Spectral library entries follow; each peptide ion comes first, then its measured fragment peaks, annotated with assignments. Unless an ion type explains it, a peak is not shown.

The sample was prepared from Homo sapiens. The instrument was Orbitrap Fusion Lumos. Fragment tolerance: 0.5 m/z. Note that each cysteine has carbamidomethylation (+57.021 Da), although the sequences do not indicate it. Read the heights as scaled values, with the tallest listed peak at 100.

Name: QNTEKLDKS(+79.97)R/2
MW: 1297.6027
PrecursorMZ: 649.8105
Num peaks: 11
175.26 8 y1
225.07 38 b2-H2O
344.27 6 b3
364.75 9 y6-H3PO4^2
455.17 10 b4-H2O
473.34 15 b4
479.67 8 b8^2 or y8-H3PO4^2
601.16 27 prec-H3PO4^2
728.49 100 y6-H3PO4
829.55 37 b7
958.71 7 y8-H3PO4
Reliability: 0.98